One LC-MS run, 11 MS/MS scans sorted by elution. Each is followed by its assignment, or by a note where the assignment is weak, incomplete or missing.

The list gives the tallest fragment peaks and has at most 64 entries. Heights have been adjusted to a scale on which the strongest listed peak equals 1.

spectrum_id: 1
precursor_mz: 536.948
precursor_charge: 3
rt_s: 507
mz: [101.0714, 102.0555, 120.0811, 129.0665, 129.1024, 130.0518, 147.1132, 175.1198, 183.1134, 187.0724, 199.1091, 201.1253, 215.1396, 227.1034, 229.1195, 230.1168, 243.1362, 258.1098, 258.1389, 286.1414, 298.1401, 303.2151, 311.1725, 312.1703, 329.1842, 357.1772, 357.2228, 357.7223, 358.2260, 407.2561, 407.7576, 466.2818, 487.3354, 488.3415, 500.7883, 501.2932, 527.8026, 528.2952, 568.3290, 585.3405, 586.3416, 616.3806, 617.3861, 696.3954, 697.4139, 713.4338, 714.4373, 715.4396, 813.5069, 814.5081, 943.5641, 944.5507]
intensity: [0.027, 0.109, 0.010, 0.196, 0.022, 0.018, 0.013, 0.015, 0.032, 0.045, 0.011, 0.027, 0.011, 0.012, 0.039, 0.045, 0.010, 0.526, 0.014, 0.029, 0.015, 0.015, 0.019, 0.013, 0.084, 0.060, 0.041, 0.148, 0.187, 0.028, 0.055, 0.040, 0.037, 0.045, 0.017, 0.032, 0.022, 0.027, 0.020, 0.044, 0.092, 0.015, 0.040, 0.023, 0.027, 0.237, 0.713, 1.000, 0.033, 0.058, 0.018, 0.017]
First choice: not identified

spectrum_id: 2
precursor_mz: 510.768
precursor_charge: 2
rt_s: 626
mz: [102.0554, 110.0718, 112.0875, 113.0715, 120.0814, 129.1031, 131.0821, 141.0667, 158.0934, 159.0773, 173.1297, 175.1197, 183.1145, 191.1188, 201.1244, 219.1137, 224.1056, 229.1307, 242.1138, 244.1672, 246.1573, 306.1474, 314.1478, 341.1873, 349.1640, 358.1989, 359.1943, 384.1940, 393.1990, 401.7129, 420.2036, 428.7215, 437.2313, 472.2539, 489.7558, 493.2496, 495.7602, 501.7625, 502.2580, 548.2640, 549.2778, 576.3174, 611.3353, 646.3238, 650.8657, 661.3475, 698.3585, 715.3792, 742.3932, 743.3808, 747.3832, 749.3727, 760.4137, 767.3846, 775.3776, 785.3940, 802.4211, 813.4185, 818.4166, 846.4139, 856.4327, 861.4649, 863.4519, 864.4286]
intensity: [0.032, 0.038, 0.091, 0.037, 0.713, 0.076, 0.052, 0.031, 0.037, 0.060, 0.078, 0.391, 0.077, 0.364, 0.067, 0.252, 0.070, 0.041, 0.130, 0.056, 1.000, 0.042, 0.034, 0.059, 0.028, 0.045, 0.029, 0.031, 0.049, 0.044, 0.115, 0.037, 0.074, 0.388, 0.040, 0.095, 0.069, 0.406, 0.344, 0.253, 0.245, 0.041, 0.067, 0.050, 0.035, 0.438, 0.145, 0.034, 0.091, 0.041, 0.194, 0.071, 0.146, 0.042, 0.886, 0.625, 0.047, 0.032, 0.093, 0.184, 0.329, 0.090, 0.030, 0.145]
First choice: FASSRPEAR (prob. 99%)
Theoretical neutral mass: 1019.5148 Da
Bonds covered: 6 of 8
Residues whose order the peaks leave open: S4-R5, P6-E7
Fragment assignments: 175.1197 is y1, 246.1573 is y2, 472.2539 is y4, 715.3792 is y6, 358.1989 is y6^2, 802.4211 is y7, 401.7129 is y7^2, 437.2313 is y8^2, 219.1137 is b2, 306.1474 is b3, 549.2778 is b5, 775.3776 is b7, 846.4139 is b8, 158.0934 is y1-NH3, 229.1307 is y2-NH3, 611.3353 is y5-NH3, 698.3585 is y6-NH3, 785.3940 is y7-NH3, 393.1990 is y7-NH3^2, 856.4327 is y8-NH3, 428.7215 is y8-NH3^2, 191.1188 is a2, 747.3832 is a7, 818.4166 is a8, 501.7625 is p-H2O^2, 502.2580 is p-NH3^2, 131.0821 is int AS-CO, 141.0667 is int AS-H2O, 159.0773 is int AS, 102.0554 is imm. E, 112.0875 is imm. R-NH3, 120.0814 is imm. F

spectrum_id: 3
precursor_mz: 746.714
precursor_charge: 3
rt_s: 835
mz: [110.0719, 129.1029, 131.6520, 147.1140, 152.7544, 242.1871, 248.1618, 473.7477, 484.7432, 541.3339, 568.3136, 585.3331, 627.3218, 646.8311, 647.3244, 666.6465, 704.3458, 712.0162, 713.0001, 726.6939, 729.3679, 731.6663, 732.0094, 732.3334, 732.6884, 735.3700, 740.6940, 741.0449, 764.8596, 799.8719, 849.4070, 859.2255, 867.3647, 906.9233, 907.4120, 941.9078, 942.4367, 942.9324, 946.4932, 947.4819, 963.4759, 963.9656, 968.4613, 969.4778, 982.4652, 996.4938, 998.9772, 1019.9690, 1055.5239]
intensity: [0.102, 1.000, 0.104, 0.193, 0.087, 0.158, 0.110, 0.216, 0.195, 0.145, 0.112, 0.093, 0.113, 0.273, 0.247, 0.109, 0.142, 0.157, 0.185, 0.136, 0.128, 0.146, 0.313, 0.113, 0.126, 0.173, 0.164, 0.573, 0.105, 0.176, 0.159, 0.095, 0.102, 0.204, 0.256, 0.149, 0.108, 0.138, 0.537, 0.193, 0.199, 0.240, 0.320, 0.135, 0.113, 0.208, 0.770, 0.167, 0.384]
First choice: KLALDVADNKSDPGEATTAATK with a sodium ion in place of a proton (+21.982 Da) (unlocalised) (prob. 40%); anything else (prob. 60%)
Fragment assignments: 147.1140 is y1, 248.1618 is y2, 946.4932 is y10, 473.7477 is y10^2, 799.8719 is y16^2, 849.4070 is y17^2, 906.9233 is y18^2, 998.9772 is y20^2, 1055.5239 is y21^2, 242.1871 is b2, 541.3339 is b5, 646.8311 is b12^2, 129.1029 is y1-H2O, 741.0449 is p-NH3^3

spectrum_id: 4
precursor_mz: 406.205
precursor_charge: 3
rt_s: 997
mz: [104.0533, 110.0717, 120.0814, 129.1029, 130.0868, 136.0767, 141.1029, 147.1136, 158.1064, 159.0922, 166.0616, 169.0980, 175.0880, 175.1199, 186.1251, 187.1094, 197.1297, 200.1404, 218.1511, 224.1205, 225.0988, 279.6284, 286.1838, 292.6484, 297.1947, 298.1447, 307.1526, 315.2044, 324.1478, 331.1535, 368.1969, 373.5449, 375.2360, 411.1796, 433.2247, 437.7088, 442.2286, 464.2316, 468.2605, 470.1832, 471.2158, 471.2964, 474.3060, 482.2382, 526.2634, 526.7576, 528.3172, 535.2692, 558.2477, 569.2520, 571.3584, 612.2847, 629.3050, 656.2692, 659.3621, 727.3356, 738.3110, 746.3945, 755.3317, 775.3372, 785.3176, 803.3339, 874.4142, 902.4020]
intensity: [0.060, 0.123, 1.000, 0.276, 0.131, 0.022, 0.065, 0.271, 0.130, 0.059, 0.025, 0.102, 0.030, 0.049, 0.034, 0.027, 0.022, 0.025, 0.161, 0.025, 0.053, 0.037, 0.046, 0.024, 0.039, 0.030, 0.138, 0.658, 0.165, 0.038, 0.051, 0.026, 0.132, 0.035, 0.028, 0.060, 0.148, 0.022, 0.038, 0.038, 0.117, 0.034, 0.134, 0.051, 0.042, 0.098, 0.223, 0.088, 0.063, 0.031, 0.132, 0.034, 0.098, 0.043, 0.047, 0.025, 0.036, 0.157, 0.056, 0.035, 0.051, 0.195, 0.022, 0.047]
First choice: FWHSMGGVPAK (prob. 99%)
Theoretical neutral mass: 1215.5859 Da
Bonds covered: 10 of 10
Residues whose order the peaks leave open: none
Fragment assignments: 147.1136 is y1, 218.1511 is y2, 315.2044 is y3, 158.1064 is y3^2, 471.2964 is y5, 528.3172 is y6, 659.3621 is y7, 746.3945 is y8, 442.2286 is y9^2, 535.2692 is y10^2, 471.2158 is b3, 558.2477 is b4, 279.6284 is b4^2, 803.3339 is b7, 902.4020 is b8, 129.1029 is y1-H2O, 130.0868 is y1-NH3, 200.1404 is y2-H2O, 297.1947 is y3-H2O, 433.2247 is y9-H2O^2, 526.2634 is y10-H2O^2, 526.7576 is y10-NH3^2, 785.3176 is b7-H2O, 775.3372 is a7, 141.1029 is int PA-CO, 169.0980 is int PA, 197.1297 is int VP, 225.0988 is int HS, 324.1478 is int WH, 411.1796 is int WHS, 104.0533 is imm. M, 110.0717 is imm. H, 120.0814 is imm. F, 159.0922 is imm. W

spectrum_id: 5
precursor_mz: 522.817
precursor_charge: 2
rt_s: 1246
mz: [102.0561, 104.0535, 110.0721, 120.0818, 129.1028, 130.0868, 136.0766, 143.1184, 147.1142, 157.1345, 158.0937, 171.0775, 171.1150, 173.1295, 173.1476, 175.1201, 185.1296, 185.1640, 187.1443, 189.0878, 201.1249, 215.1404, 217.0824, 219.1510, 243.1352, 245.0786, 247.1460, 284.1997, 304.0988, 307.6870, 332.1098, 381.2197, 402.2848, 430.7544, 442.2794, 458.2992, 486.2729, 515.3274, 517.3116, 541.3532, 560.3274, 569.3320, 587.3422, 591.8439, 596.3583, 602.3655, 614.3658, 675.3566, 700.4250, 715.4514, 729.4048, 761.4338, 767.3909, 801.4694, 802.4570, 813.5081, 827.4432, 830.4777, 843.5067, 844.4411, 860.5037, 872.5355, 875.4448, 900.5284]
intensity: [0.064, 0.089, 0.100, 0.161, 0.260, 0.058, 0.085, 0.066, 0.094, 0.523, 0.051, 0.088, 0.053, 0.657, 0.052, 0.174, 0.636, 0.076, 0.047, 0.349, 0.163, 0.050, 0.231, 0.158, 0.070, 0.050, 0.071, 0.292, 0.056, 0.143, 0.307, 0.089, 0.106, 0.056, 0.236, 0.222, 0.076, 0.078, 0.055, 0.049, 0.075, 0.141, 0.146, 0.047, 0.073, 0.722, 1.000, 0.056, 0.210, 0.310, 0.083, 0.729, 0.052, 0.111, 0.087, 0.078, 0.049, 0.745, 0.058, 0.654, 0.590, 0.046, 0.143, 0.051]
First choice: AIVFPDRVK (prob. 99%)
Theoretical neutral mass: 1043.6128 Da
Bonds covered: 6 of 8
Residues whose order the peaks leave open: A1-I2, R7-V8
Fragment assignments: 147.1142 is y1, 402.2848 is y3, 517.3116 is y4, 614.3658 is y5, 307.6870 is y5^2, 761.4338 is y6, 381.2197 is y6^2, 860.5037 is y7, 430.7544 is y7^2, 185.1296 is b2, 284.1997 is b3, 129.1028 is y1-H2O, 130.0868 is y1-NH3, 596.3583 is y5-H2O, 157.1345 is a2, 120.0818 is imm. F

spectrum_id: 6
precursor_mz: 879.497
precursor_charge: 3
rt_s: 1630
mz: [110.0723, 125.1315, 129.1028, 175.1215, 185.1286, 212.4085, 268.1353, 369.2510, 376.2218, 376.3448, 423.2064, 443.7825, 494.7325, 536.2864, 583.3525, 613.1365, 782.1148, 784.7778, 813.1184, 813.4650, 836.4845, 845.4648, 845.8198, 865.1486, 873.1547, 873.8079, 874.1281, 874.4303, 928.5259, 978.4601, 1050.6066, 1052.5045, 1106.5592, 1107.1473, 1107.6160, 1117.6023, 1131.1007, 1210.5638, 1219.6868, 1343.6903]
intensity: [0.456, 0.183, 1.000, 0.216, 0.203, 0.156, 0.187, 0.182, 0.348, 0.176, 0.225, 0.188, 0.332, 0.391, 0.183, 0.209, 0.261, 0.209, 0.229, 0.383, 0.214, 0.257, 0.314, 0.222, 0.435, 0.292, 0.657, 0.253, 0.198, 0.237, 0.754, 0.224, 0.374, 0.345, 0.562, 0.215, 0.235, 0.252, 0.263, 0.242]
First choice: no peptide assigned

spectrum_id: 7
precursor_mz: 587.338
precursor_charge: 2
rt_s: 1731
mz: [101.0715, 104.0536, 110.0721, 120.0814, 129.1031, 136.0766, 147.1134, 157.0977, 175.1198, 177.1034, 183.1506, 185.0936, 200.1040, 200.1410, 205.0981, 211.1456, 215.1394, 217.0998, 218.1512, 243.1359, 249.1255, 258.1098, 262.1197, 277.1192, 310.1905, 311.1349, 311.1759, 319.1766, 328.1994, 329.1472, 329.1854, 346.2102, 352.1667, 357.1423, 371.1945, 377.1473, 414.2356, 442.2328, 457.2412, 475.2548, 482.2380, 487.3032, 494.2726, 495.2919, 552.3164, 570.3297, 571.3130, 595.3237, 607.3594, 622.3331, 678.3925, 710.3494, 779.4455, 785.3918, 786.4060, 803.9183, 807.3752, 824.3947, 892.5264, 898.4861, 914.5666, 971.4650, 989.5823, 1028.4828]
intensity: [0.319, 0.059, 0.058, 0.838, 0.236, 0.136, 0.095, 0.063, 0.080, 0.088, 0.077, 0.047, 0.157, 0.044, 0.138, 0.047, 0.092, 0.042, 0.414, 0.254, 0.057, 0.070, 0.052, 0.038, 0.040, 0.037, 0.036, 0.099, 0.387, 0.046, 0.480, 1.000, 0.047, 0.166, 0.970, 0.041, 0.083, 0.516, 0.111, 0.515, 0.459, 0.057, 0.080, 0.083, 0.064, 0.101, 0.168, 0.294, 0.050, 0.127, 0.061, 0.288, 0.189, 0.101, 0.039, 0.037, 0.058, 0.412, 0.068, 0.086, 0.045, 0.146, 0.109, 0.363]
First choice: PSPLTALGVYR (prob. 90%)
Theoretical neutral mass: 1172.6554 Da
Bonds covered: 7 of 10
Residues whose order the peaks leave open: P1-S2, G8-Y10
Fragment assignments: 175.1198 is y1, 494.2726 is y4, 607.3594 is y5, 678.3925 is y6, 779.4455 is y7, 892.5264 is y8, 989.5823 is y9, 495.2919 is y9^2, 185.0936 is b2, 157.0977 is a2, 136.0766 is imm. Y

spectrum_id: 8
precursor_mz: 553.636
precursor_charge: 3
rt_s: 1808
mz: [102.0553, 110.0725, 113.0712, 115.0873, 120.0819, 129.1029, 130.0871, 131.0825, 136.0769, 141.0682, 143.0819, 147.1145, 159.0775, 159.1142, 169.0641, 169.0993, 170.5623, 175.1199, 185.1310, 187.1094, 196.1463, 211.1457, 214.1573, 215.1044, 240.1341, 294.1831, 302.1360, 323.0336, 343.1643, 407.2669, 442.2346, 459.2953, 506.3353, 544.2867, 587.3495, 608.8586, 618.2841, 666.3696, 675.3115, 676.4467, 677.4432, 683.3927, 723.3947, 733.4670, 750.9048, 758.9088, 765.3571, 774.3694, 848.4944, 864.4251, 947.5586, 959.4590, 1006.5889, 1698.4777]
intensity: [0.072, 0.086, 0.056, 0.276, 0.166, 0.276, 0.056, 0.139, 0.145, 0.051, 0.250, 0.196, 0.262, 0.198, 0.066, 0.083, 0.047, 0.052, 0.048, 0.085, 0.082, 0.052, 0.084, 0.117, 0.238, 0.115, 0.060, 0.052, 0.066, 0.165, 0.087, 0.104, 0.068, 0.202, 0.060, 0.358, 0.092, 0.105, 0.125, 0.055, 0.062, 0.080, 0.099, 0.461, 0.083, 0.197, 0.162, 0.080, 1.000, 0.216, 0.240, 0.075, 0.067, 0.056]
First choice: AAANDPIVANIQAQLK plus a sodium ion in place of a proton (+21.982 Da), site not determined (prob. 90%)
Fragment assignments: 147.1145 is y1, 459.2953 is y4, 587.3495 is y5, 294.1831 is y5^2, 666.3696 is y12^2, 723.3947 is y13^2, 758.9088 is y14^2, 143.0819 is b2, 675.3115 is b7, 774.3694 is b8, 959.4590 is b10, 129.1029 is y1-H2O, 130.0871 is y1-NH3, 115.0873 is a2

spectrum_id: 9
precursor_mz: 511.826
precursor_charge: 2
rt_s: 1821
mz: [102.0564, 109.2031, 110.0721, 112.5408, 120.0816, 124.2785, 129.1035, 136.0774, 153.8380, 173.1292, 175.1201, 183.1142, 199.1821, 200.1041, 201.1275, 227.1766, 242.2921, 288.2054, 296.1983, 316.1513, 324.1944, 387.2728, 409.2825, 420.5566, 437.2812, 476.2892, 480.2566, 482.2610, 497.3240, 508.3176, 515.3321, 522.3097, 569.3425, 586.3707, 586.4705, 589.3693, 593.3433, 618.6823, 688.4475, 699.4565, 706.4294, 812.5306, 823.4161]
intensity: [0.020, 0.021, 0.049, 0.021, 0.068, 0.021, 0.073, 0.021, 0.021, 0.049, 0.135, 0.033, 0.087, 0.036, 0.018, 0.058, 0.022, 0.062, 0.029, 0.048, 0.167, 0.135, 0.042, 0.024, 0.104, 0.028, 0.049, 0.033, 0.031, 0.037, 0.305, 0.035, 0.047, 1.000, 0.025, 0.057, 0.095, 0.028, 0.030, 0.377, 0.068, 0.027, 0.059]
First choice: [Glu->pyro-Glu]-EVLLAQVLR (prob. 75%); anything else (prob. 25%)
Fragment assignments: 175.1201 is y1, 288.2054 is y2, 387.2728 is y3, 515.3321 is y4, 586.3707 is y5, 699.4565 is y6, 324.1944 is b3, 437.2812 is b4, 508.3176 is b5, 497.3240 is y4-H2O, 569.3425 is y5-NH3, 183.1142 is a2, 296.1983 is a3, 409.2825 is a4, 199.1821 is int LL-CO, 200.1041 is int AQ, 227.1766 is int LL, 102.0564 is imm. E

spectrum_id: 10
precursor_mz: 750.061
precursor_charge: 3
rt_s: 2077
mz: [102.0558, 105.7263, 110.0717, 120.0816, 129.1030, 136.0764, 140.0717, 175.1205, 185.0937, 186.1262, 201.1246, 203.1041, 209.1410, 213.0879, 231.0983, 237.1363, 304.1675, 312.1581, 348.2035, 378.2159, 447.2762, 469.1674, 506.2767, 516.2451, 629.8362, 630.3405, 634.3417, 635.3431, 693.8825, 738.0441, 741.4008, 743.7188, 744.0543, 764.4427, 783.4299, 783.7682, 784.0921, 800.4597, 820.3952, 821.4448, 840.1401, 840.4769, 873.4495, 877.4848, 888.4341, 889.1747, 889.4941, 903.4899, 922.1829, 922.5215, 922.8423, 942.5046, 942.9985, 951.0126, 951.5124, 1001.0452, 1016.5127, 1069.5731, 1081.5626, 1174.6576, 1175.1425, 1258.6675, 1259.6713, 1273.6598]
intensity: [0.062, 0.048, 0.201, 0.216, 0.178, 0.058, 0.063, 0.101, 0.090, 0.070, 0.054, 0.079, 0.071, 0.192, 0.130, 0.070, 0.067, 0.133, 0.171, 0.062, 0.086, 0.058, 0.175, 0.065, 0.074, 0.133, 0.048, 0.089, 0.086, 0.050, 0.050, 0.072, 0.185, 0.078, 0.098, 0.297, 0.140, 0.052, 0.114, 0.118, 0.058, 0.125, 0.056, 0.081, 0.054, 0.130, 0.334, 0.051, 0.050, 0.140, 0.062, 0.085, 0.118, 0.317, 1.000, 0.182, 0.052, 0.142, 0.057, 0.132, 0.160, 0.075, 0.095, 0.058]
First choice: QGANDYLVKPFHFEELLAR at M+1 (prob. 70%); anything else (prob. 30%)
Fragment assignments: 175.1205 is y1, 877.4848 is y7, 1258.6675 is y10, 629.8362 is y10^2, 693.8825 is y11^2, 888.4341 is b15^2, 469.1674 is b5-NH3, 743.7188 is p-H2O^3, 744.0543 is p-NH3^3, 102.0558 is imm. E, 110.0717 is imm. H, 120.0816 is imm. F, 136.0764 is imm. Y, 630.3405 is y10^2 isotope, 1259.6713 is y10 isotope

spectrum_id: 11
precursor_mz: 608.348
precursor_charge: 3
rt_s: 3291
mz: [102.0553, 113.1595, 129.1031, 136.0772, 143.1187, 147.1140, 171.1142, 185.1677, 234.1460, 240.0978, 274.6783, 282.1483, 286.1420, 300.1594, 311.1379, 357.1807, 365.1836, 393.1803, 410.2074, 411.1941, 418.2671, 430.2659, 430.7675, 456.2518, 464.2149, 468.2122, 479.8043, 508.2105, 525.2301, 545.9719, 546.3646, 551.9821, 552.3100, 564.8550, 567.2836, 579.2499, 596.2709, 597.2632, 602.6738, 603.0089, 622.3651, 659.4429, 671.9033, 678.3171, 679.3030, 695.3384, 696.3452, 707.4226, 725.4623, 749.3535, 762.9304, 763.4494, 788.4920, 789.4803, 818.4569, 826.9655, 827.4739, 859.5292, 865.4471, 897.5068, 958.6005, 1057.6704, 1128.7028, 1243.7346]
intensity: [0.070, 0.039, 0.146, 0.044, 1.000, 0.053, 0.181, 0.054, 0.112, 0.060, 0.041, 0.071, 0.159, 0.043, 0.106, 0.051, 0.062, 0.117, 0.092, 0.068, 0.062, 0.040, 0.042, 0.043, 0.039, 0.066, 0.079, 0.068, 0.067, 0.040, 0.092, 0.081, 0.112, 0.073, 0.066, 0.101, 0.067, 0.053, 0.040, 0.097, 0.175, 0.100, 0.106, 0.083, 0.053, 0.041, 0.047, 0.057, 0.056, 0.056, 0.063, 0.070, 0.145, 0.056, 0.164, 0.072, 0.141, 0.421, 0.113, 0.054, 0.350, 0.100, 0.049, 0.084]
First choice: GIE[Dehydrated]QAVDAVVAELKAISK (prob. 85%); anything else (prob. 15%)
Theoretical neutral mass: 1822.0200 Da
Bonds covered: 15 of 17
Residues whose order the peaks leave open: G1-I2, A15-I16
Fragment assignments: 147.1140 is y1, 234.1460 is y2, 418.2671 is y4, 546.3646 is y5, 659.4429 is y6, 788.4920 is y7, 859.5292 is y8, 430.2659 is y8^2, 958.6005 is y9, 479.8043 is y9^2, 1057.6704 is y10, 1128.7028 is y11, 564.8550 is y11^2, 1243.7346 is y12, 622.3651 is y12^2, 671.9033 is y13^2, 707.4226 is y14^2, 826.9655 is y16^2, 171.1142 is b2, 282.1483 is b3, 410.2074 is b4, 695.3384 is b7, 865.4471 is b9, 129.1031 is y1-H2O, 762.9304 is y15-NH3^2, 818.4569 is y16-NH3^2, 393.1803 is b4-NH3, 464.2149 is b5-NH3, 678.3171 is b7-NH3, 749.3535 is b8-NH3, 143.1187 is a2, 602.6738 is p-NH3^3, 240.0978 is int E[Dehydrated]Q, 286.1420 is int AVD, 300.1594 is int VAE, 311.1379 is int E[Dehydrated]QA, 357.1807 is int AVDA, 102.0553 is imm. E, 430.7675 is y8^2 isotope, 827.4739 is y16^2 isotope

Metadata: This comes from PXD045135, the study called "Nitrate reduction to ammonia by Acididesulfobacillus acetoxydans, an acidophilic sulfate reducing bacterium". The sample under study is from Acididesulfobacillus acetoxydans. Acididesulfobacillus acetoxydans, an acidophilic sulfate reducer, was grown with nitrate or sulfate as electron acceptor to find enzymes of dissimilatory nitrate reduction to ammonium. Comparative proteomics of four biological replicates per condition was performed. Protease used: trypsin. Peptides were fragmented with HCD and the spectra were recorded on Orbitrap Exploris 480.